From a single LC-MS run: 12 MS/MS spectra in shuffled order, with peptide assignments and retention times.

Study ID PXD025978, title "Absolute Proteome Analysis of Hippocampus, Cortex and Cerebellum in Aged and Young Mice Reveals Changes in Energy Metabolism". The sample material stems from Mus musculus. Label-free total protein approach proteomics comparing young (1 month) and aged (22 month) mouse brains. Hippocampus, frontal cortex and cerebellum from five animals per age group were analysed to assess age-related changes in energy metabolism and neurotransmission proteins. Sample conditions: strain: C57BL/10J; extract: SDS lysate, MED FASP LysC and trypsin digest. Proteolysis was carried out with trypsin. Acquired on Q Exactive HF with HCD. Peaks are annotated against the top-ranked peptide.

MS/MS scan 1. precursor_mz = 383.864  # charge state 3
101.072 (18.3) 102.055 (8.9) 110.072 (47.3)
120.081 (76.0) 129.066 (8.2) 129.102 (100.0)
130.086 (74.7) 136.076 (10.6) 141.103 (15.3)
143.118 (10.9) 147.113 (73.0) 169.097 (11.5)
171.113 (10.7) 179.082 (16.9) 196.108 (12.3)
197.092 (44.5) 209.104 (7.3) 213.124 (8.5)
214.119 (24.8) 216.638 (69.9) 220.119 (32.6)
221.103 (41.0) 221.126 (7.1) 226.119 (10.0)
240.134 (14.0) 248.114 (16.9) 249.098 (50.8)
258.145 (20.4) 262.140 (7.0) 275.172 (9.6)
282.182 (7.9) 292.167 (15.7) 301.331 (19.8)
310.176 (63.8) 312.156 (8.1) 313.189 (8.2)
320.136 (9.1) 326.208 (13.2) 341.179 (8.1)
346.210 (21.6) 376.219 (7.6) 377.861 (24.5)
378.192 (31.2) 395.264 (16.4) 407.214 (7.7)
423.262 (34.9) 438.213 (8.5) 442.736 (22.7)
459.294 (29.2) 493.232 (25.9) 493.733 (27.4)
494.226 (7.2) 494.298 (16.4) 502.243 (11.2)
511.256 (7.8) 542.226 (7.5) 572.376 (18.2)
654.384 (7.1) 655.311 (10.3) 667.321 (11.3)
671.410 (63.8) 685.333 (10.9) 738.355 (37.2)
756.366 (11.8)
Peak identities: y1 +K (147.113), y2 +D (262.140), y6^2+ (407.214), y7^2+ +A (442.736), y8^3+ +H (341.179), b8^2+ (502.243), y1-H2O (129.102), y1-NH3 (130.086), y4-NH3 (493.232), b2-H2O (248.114), b2-NH3 (249.098), b3-NH3 (320.136), b5-NH3^2+ (312.156), b8-NH3^2+ (493.733), a1 (101.072), precursor-H2O^3+ (377.861), precursor-NH3^3+ (378.192), Imm-H (110.072), Imm-F (120.081)
Peptide matches: {"QHAFRTFDK": "99%"}
Retention time: 35.7 min

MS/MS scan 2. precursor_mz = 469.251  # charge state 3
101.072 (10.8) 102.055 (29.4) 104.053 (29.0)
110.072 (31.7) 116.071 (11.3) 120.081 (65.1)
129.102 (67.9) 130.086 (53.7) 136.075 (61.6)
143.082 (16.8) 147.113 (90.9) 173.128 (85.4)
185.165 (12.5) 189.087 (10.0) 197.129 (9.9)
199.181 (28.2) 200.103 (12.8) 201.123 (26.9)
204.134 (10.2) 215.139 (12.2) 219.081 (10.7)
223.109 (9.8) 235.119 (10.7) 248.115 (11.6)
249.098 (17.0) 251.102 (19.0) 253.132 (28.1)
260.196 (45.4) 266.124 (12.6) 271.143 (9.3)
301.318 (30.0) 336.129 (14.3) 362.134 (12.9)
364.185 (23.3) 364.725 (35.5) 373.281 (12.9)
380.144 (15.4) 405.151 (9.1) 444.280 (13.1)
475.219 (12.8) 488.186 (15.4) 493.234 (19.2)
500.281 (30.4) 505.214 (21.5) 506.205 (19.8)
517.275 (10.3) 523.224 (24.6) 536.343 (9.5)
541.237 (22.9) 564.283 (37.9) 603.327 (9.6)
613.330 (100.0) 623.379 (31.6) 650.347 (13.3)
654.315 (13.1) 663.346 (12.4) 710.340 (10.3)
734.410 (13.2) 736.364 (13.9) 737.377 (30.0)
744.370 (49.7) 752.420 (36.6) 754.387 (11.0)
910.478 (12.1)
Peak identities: y1 +K (147.113), y2 +I (260.196), y3 +L (373.281), y4 +Y (536.343), y5 +S (623.379), y6 +E (752.420), b2 +QH (266.124), b5 +SST (541.237), b6 +L (654.315), y1-H2O (129.102), y1-NH3 (130.086), y6-H2O (734.410), b2-H2O (248.115), b2-NH3 (249.098), b3-NH3 (336.129), b5-H2O (523.224), a1 (101.072), int(ESY-H2O) (362.134), int(SYL) (364.185), int(ESY) (380.144), Imm-E (102.055), Imm-H (110.072), Imm-Y (136.075)
Peptide matches: {"QHSSTLESYLIK": "99%"}
Retention time: 57.7 min

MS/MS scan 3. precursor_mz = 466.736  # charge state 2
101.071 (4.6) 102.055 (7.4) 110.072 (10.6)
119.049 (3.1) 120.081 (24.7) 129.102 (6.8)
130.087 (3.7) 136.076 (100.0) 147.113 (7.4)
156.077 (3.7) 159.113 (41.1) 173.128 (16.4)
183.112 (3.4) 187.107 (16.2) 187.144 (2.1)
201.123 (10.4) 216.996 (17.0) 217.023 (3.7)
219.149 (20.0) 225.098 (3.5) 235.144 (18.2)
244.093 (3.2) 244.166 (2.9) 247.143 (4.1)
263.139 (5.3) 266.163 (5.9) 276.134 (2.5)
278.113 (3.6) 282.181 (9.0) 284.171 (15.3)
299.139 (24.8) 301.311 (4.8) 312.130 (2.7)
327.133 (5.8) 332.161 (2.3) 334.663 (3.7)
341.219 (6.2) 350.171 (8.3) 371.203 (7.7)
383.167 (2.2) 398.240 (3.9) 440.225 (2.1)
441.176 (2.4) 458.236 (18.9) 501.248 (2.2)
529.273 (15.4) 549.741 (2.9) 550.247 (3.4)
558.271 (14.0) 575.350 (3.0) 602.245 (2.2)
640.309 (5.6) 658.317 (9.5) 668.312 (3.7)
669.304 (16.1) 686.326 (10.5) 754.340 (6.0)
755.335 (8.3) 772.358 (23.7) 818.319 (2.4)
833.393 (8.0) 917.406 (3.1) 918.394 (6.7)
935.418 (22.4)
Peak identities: y1 +K (147.113), y2 +P (244.166), y3 +P (341.219), y4 +G (398.240), y5 +C (501.248), y6 +G (558.271), y7 +Q (686.326), y8 +F (833.393), b2 +VF (247.143), y1-H2O (129.102), y1-NH3 (130.087), y7-NH3 (669.304), a2 (219.149), Imm-Q (101.071), Imm-F (120.081)
Peptide matches: {"VFQGCGPPK": "99%"}
Retention time: 34.9 min

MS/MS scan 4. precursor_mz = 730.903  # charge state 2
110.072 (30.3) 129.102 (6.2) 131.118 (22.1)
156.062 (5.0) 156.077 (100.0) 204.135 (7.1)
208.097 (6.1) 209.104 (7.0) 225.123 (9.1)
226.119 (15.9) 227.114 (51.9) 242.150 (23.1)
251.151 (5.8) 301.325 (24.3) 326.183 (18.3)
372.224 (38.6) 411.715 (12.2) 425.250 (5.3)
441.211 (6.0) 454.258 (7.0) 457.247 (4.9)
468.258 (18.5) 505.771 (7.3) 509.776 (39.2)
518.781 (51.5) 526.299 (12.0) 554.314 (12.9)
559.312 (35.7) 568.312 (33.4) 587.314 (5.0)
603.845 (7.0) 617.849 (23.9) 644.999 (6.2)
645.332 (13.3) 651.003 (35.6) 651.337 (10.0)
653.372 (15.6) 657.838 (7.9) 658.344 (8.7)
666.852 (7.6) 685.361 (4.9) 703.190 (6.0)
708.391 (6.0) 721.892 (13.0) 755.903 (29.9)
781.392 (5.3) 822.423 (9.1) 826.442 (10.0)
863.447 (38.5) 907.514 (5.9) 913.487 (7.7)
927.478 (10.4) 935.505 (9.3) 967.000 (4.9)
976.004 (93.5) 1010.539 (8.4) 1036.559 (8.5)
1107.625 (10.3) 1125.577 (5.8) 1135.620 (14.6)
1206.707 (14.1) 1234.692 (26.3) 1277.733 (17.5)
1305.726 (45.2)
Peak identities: y1 +H (156.077), y2 +A (227.114), y3 +V (326.183), y4 +V (425.250), y5 +T (526.299), b6 (685.361), b7 +H (822.423), b7^2+ (411.715), b8 +I (935.505), b8^2+ (468.258), b9 +T (1036.559), b9^2+ (518.781), b10 +V (1135.620), b10^2+ (568.312), b11 +V (1234.692), b11^2+ (617.849), b12 +A (1305.726), b12^2+ (653.372), y2-H2O (209.104), b2-H2O (225.123), b9-H2O^2+ (509.776), b10-H2O^2+ (559.312), a8 (907.514), a10 (1107.625), a12 (1277.733), precursor-H2O^2+ (721.892), int(HI) (251.151), Imm-H (110.072)
Peptide matches: {"IERQGTHITVVAH": "99%"}
Retention time: 27.8 min

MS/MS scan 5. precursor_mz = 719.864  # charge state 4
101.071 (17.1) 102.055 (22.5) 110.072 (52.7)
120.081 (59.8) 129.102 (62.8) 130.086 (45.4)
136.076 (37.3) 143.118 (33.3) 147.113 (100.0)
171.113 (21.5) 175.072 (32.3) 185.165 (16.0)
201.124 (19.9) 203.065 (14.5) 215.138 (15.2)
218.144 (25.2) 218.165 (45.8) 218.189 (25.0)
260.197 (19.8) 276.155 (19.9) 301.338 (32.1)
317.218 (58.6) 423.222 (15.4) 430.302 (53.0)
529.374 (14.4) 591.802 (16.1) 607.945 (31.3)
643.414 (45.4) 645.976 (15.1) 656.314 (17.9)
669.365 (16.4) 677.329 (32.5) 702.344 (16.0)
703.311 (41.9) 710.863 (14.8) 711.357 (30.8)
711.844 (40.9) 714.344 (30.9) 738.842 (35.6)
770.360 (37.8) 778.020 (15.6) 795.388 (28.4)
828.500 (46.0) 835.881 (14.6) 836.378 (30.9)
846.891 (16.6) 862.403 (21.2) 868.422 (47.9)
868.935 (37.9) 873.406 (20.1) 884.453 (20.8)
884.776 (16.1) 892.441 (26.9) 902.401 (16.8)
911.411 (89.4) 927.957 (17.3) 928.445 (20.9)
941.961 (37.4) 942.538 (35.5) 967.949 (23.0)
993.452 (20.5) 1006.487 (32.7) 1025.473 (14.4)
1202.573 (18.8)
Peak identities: y1 +K (147.113), y2 +L (260.197), y3 +G (317.218), y4 +I (430.302), y5 +V (529.374), y6 +N (643.414), y8 +GQ (828.500), y9 +N (942.538), b2 +DS (203.065), b9 (873.406), b12 +LTD (1202.573), b14^2+ +HH (738.842), b15^2+ +I (795.388), b16^2+ +C (846.891), b17^2+ +E (911.411), b17^3+ (607.945), b18^2+ +I (967.949), y1-H2O (129.102), y1-NH3 (130.086), b17-H2O^2+ (902.401), a2 (175.072), int(GL-CO) (143.118), int(GL) (171.113), int(LT) (215.138), Imm-Q (101.071), Imm-E (102.055), Imm-H (110.072)
Peptide matches: {"DSSAARN(deam)GLLTDHHICEINGQNVIGLK": "95%"}
Retention time: 80.3 min

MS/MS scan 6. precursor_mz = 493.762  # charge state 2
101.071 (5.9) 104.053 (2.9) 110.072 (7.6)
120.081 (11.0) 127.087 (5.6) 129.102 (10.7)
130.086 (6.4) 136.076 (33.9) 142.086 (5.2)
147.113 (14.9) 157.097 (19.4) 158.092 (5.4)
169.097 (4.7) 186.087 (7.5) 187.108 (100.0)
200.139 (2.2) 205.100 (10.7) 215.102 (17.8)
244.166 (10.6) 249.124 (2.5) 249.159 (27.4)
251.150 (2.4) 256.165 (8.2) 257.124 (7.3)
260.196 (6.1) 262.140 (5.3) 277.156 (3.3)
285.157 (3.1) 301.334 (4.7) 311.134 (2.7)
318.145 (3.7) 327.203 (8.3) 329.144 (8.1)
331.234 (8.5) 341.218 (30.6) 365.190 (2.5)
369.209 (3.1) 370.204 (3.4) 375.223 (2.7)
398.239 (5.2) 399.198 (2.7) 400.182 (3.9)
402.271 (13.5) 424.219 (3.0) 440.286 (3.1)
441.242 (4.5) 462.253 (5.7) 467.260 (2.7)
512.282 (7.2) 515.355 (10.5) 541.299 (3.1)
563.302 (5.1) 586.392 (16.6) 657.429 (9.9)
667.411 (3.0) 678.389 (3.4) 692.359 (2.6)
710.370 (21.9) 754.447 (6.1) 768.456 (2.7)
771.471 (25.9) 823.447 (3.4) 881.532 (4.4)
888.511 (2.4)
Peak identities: y1 +K (147.113), y2 +D (262.140), y3 +L (375.223), y4 +S (462.253), y5 +T (563.302), y6 +F (710.370), y7 +I (823.447), b2 +YI (277.156), b3 +F (424.219), y1-H2O (129.102), y1-NH3 (130.086), y6-H2O (692.359), a2 (249.159), Imm-F (120.081), Imm-Y (136.076)
Peptide matches: {"YIFTSLDK": "99%"}
Retention time: 65.1 min

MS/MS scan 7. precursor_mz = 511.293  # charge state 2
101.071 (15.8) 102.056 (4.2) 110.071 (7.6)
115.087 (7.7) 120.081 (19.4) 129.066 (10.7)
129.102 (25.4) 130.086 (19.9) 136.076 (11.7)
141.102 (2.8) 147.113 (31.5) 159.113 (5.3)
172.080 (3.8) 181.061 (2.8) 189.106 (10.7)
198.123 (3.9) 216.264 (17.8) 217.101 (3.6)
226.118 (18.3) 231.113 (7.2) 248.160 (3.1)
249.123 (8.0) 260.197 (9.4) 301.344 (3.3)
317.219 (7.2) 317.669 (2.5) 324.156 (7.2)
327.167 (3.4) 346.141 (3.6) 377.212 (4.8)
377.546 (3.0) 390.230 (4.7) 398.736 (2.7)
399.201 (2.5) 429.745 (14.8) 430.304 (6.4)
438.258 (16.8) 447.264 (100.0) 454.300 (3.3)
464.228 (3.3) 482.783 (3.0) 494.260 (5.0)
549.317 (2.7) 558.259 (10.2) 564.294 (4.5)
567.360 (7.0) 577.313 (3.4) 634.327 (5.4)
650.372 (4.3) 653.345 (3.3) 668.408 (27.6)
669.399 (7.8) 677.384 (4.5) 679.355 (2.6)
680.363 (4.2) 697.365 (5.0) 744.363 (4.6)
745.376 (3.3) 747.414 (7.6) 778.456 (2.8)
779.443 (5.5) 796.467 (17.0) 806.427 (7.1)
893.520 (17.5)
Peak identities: y1 +K (147.113), y2 +L (260.197), y3 +G (317.219), y4 +L (430.304), y5 +H (567.360), y6 +T (668.408), y7 +Q (796.467), y7^2+ (398.736), y8 +P (893.520), y8^2+ (447.264), y9^2+ +A (482.783), b2 +GA (129.066), b3 +P (226.118), y1-H2O (129.102), y1-NH3 (130.086), y7-H2O (778.456), y7-NH3 (779.443), y8-H2O^2+ (438.258), a2 (101.071), a3 (198.123), int(PQT) (327.167), int(PQTH) (464.228), int(PQTHL) (577.313), int(PQTHLG) (634.327), Imm-H (110.071)
Peptide matches: {"GAPQTHLGLK": "99%"}
Retention time: 45.1 min

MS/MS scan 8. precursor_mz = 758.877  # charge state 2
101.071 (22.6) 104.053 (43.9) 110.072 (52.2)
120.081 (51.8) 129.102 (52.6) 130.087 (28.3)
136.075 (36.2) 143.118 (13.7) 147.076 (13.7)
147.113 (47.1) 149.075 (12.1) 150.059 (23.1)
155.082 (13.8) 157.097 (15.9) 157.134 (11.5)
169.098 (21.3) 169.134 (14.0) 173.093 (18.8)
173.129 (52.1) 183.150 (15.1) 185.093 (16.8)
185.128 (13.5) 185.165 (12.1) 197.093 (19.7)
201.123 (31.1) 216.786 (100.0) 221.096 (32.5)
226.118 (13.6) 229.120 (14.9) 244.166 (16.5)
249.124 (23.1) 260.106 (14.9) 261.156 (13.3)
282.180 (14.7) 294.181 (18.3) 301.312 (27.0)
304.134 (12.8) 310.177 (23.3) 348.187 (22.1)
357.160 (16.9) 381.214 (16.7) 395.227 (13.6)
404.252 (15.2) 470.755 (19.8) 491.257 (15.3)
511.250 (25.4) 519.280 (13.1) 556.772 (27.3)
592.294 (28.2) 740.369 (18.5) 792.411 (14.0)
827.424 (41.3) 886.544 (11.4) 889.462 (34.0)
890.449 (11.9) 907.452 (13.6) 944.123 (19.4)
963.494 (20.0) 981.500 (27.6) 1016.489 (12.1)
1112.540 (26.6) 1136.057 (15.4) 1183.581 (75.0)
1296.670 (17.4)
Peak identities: y1 +M (150.059), y2 +A (221.096), b2 +EV (229.120), b7 (827.424), b9 +PG (981.500), b9^2+ (491.257), b10 +M (1112.540), b10^2+ (556.772), b11 +A (1183.581), b11^2+ (592.294), b12 +L (1296.670), b8-NH3 (907.452), b9-H2O (963.494), a2 (201.123), int(APG) (226.118), int(GMA) (260.106), int(APGM) (357.160), Imm-M (104.053)
Peptide matches: {"EVIEREAPGMALAM": "99%"}
Retention time: 79.8 min

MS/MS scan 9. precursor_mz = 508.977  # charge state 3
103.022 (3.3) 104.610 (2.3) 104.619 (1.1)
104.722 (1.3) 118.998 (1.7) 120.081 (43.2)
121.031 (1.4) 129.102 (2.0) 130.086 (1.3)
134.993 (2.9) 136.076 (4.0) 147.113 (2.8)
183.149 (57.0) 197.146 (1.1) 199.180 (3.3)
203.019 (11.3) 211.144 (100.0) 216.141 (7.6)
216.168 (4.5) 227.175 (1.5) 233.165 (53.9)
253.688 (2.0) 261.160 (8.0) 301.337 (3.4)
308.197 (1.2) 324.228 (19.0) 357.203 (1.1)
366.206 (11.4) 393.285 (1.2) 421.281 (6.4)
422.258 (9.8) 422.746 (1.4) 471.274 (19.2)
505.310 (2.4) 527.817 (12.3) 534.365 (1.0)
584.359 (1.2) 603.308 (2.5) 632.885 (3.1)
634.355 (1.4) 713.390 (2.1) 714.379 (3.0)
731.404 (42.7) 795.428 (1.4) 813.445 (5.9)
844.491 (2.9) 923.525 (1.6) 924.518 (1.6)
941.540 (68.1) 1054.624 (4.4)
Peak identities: y1 +K (147.113), y4 +RTT (505.310), y5 +E (634.355), y6 +P (731.404), y6^2+ (366.206), y7 +I (844.491), y7^2+ (422.746), y8 +P (941.540), y8^2+ (471.274), y9 +I (1054.624), y9^2+ (527.817), y10^2+ +L (584.359), y11^2+ +P (632.885), y11^3+ (422.258), b2 +FI (261.160), y1-H2O (129.102), y1-NH3 (130.086), y6-H2O (713.390), y6-NH3 (714.379), y6-H2O^2+ (357.203), y8-H2O (923.525), y8-NH3 (924.518), a2 (233.165), int(IP-CO) (183.149), int(LI-CO) (199.180), int(IP) (211.144), int(LI) (227.175), int(PIP) (308.197), int(IPL) (324.228), int(PLIP) (421.281), int(PLIPI) (534.365), Imm-F (120.081)
Peptide matches: {"FIPLIPIPERTTK": "99%"}
Retention time: 92.4 min

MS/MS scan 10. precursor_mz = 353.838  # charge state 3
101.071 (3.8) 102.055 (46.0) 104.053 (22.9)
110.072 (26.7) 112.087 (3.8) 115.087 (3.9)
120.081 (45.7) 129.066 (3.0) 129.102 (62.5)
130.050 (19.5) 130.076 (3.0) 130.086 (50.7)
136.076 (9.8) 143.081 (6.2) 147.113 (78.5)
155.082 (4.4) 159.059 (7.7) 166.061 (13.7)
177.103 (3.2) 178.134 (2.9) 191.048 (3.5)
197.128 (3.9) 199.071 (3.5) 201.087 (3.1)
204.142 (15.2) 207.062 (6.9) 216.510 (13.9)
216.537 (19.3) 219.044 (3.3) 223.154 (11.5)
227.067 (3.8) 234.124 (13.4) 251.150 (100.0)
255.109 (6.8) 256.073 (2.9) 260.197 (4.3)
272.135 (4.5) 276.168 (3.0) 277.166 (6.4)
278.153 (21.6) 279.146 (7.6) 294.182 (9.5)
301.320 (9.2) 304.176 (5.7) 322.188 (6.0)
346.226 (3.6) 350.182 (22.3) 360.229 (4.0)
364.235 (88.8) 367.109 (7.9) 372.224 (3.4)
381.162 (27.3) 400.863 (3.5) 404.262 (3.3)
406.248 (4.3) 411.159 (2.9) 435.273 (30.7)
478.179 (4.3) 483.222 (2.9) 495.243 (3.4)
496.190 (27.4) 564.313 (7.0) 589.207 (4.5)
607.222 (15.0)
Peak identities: y1 +K (147.113), y2 +M (278.153), y3 +C (381.162), y4 +D (496.190), b2 +LH (251.150), b3 +L (364.235), b4 +A (435.273), b5 +E (564.313), y1-H2O (129.102), y1-NH3 (130.086), y4-H2O (478.179), y5-H2O (607.222), b3-H2O (346.226), a2 (223.154), int(DC-CO) (191.048), int(AE) (201.087), int(DC) (219.044), int(HLA) (322.188), Imm-E (102.055), Imm-M (104.053), Imm-H (110.072)
Peptide matches: {"LHLAEDCMK": "99%"}
Retention time: 41.0 min

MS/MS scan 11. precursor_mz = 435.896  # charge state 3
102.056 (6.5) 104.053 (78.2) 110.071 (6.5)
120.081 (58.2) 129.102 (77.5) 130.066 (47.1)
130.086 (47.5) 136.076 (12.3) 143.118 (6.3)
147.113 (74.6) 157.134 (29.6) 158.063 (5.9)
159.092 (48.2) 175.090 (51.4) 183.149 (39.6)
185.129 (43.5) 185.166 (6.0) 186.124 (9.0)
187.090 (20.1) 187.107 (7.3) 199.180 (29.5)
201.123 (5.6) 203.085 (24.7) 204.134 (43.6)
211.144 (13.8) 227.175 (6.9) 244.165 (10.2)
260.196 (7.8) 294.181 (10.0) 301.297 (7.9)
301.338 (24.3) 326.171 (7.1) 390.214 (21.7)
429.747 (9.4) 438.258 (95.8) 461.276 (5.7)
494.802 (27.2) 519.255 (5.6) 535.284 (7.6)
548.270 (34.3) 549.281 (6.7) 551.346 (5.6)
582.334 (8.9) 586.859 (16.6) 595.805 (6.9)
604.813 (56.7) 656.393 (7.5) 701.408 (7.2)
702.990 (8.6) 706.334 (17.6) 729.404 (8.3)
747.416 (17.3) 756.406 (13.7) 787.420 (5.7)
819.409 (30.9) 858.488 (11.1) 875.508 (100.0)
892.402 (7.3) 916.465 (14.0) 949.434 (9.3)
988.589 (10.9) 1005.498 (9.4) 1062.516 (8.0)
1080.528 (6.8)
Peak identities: y1 +K (147.113), y2 +G (204.134), y3 +W (390.214), y4 +E (519.255), y8^2+ (548.270), y9^2+ +L (604.813), b2 +PL (211.144), b6 (787.420), b7 +E (916.465), y1-H2O (129.102), y1-NH3 (130.086), y2-H2O (186.124), y2-NH3 (187.107), y9-H2O^2+ (595.805), a2 (183.149), Imm-E (102.056), Imm-F (120.081), Imm-W (159.092)
Peptide matches: {"PLSRFWEWGK": "99%"}
Retention time: 75.0 min

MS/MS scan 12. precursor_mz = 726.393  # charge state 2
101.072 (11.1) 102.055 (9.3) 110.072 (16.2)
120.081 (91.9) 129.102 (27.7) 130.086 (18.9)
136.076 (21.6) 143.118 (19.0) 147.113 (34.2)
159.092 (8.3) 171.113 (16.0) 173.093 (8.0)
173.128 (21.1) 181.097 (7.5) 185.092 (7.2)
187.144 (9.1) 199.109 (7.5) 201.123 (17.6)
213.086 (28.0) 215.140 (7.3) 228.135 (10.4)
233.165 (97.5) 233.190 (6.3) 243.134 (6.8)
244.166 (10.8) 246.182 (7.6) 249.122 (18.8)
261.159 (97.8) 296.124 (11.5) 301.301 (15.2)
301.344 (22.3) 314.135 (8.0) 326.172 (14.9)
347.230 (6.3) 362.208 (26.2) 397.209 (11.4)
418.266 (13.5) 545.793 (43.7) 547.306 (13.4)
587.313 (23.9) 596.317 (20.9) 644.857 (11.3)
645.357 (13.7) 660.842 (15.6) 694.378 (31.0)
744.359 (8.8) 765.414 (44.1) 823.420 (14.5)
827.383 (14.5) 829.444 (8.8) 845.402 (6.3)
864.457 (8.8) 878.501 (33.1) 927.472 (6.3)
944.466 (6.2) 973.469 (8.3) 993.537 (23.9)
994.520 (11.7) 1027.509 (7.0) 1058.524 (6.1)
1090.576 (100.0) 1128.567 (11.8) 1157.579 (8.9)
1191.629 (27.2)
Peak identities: y1 +K (147.113), y2 +V (246.182), y3 +T (347.230), y4 +A (418.266), y5 +E (547.306), y6 +F (694.378), y7 +A (765.414), y8 +L (878.501), y9 +D (993.537), y10 +P (1090.576), y10^2+ (545.793), y11 +T (1191.629), y11^2+ (596.317), b2 +LF (261.159), b3 +T (362.208), y1-H2O (129.102), y1-NH3 (130.086), y11-H2O^2+ (587.313), y12-H2O^2+ (660.842), a2 (233.165), int(TP-CO) (171.113), int(AT) (173.093), int(TV-CO) (173.128), int(TP-H2O) (181.097), int(PD-CO) (185.092), int(TP) (199.109), int(TV) (201.123), int(PD) (213.086), int(FT) (249.122), int(TPD-H2O) (296.124), int(TPD) (314.135), int(PDL) (326.172), int(PDLA) (397.209), Imm-E (102.055), Imm-F (120.081)
Peptide matches: {"LFTPDLAFEATVK": "99%"}
Retention time: 99.8 min